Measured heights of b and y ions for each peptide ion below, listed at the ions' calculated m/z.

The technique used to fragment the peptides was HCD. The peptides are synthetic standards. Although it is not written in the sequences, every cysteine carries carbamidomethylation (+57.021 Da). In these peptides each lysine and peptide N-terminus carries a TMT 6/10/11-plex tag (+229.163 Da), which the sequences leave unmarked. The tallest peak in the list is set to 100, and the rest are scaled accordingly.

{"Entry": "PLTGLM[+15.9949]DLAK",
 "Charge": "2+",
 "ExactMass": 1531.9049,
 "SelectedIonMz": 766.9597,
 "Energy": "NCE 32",
 "ms2": [[1157.644, 10, "b9+"], [1093.612, 25, "y8+"], [1086.607, 9, "b8+"], [992.565, 17, "y7+"], [973.523, 29, "b7+"], [711.460, 16, "b5+"], [675.424, 14, "y4+"], [598.376, 18, "b4+"], [560.397, 100, "y3+"], [541.355, 45, "b3+"], [447.313, 30, "y2+"], [440.307, 55, "b2+"], [376.276, 59, "y1+"]]}

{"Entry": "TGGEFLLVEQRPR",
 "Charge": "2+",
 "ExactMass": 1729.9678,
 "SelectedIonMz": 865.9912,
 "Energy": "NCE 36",
 "ms2": [[1175.651, 38, "b9+"], [1157.679, 19, "y9+"], [1046.608, 29, "b8+"], [947.540, 70, "b7+"], [897.526, 24, "y7+"], [834.456, 90, "b6+"], [784.442, 11, "y6+"], [778.935, 16, "b12++"], [730.409, 48, "b11++"], [721.372, 57, "b5+"], [685.374, 15, "y5+"], [579.343, 9, "y9++"], [574.303, 68, "b4+"], [556.331, 100, "y4+"], [445.261, 18, "b3+"], [428.273, 10, "y3+"], [388.239, 25, "b2+"], [331.218, 61, "b1+"], [272.172, 89, "y2+"], [175.119, 30, "y1+"]]}

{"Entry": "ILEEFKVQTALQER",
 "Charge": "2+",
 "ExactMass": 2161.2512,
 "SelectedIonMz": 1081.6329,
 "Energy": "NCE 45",
 "ms2": [[1577.885, 5, "y11+"], [1448.842, 5, "y10+"], [1301.774, 6, "y9+"], [1218.750, 6, "b6+"], [944.516, 17, "y8+"], [861.492, 29, "b5+"], [845.448, 10, "y7+"], [773.966, 5, "b9++"], [723.442, 10, "b8++"], [717.389, 10, "y6+"], [714.424, 59, "b4+"], [659.413, 5, "b7++"], [616.341, 22, "y5+"], [585.381, 56, "b3+"], [545.304, 10, "y4+"], [456.338, 43, "b2+"], [432.220, 10, "y3+"], [343.254, 100, "b1+"], [304.162, 11, "y2+"], [175.119, 57, "y1+"]]}

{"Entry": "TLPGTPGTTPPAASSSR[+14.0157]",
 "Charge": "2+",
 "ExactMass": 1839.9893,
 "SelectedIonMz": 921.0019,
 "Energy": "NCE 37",
 "ms2": [[1510.786, 3, "y16+"], [1397.702, 26, "y15+"], [1300.649, 4, "y14+"], [1243.628, 1, "y13+"], [1142.580, 22, "y12+"], [1055.593, 5, "b9+"], [1045.527, 2, "y11+"], [988.506, 1, "y10+"], [954.546, 3, "b8+"], [887.458, 4, "y9+"], [853.498, 1, "b7+"], [786.410, 22, "y8+"], [699.424, 21, "b5+"], [689.358, 4, "y7+"], [622.318, 2, "y13++"], [598.376, 9, "b4+"], [592.305, 1, "y6+"], [571.794, 3, "y12++"], [541.355, 2, "b3+"], [521.268, 3, "y5+"], [450.231, 3, "y4+"], [444.302, 84, "b2+"], [393.709, 4, "y8++"], [363.199, 2, "y3+"], [331.218, 100, "b1+"], [276.167, 2, "y2+"], [189.135, 12, "y1+"]]}

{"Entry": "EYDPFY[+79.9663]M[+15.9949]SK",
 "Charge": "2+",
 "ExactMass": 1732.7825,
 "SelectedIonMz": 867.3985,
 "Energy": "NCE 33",
 "ms2": [[1375.584, 2, "y8+"], [1212.521, 2, "y7+"], [1124.454, 3, "b6+"], [1097.494, 24, "y6+"], [881.424, 3, "b5+"], [637.303, 100, "b3+"], [610.343, 2, "y3+"], [549.251, 3, "y6++"], [522.276, 11, "b2+"], [463.308, 6, "y2+"], [376.276, 10, "y1+"], [359.213, 18, "b1+"]]}

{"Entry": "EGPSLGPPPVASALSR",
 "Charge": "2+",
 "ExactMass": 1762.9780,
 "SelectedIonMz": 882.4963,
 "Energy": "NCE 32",
 "ms2": [[1589.874, 9, "b15+"], [1502.842, 5, "b14+"], [1405.780, 53, "y15+"], [1389.758, 8, "b13+"], [1348.758, 27, "y14+"], [1318.720, 6, "b12+"], [1251.706, 5, "y13+"], [1231.688, 11, "b11+"], [1164.674, 17, "y12+"], [1160.651, 11, "b10+"], [1051.589, 100, "y11+"], [994.568, 77, "y10+"], [964.530, 3, "b8+"], [897.515, 19, "y9+"], [867.477, 28, "b7+"], [800.462, 10, "y8+"], [770.425, 89, "b6+"], [713.403, 71, "b5+"], [703.394, 8, "y15++"], [674.883, 3, "y14++"], [604.341, 11, "y6+"], [600.319, 32, "b4+"], [533.304, 9, "y5+"], [513.287, 4, "b3+"], [497.788, 8, "y10++"], [449.261, 3, "y9++"], [446.272, 5, "y4+"], [416.234, 39, "b2+"], [375.235, 3, "y3+"], [359.213, 71, "b1+"], [262.151, 6, "y2+"], [175.119, 25, "y1+"]]}

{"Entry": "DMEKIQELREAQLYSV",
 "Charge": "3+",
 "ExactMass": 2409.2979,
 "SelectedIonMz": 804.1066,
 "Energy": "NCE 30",
 "ms2": [[1147.117, 7, "b15++"], [1103.601, 61, "b14++"], [1078.589, 20, "y9+"], [1033.561, 20, "y15++"], [1022.069, 88, "b13++"], [965.527, 100, "b12++"], [903.520, 15, "y13++"], [901.498, 22, "b11++"], [865.979, 7, "b10++"], [801.458, 10, "b9++"], [723.407, 12, "b8++"], [666.865, 54, "b7++"], [605.280, 15, "b3+"], [602.344, 24, "b6++"], [538.315, 27, "b5++"], [481.773, 20, "b4++"], [476.238, 7, "b2+"], [368.182, 20, "y3+"], [345.197, 32, "b1+"], [205.118, 76, "y2+"], [118.086, 10, "y1+"]]}

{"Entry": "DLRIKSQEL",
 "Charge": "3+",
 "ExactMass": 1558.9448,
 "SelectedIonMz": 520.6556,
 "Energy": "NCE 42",
 "ms2": [[946.577, 8, "y6+"], [833.493, 6, "y5+"], [727.466, 6, "b4+"], [614.382, 3, "b3+"], [608.385, 39, "y8++"], [586.382, 10, "b6++"], [551.843, 36, "y7++"], [458.281, 16, "b2+"], [345.197, 100, "b1+"], [307.695, 11, "b3++"], [132.102, 14, "y1+"]]}

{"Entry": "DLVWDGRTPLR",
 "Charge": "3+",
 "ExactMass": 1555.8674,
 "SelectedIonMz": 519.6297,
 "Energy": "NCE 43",
 "ms2": [[858.456, 10, "b5+"], [743.429, 2, "b4+"], [699.426, 1, "y6+"], [691.885, 1, "b10++"], [606.846, 8, "y10++"], [586.817, 2, "b8++"], [557.350, 30, "b3+"], [550.304, 2, "y9++"], [536.293, 5, "b7++"], [500.770, 2, "y8++"], [486.303, 14, "y4+"], [458.281, 51, "b2+"], [407.730, 2, "y7++"], [385.256, 20, "y3+"], [350.217, 100, "y6++"], [345.197, 47, "b1+"], [321.706, 1, "y5++"], [288.203, 3, "y2+"], [193.132, 2, "y3++"], [175.119, 52, "y1+"]]}

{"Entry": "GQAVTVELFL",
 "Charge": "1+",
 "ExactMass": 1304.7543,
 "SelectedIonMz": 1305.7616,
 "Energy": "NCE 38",
 "ms2": [[1027.599, 12, "b8+"], [914.514, 59, "b7+"], [785.472, 31, "b6+"], [686.403, 77, "b5+"], [585.356, 76, "b4+"], [486.287, 100, "b3+"], [415.250, 63, "b2+"], [287.192, 15, "b1+"], [279.170, 3, "y2+"]]}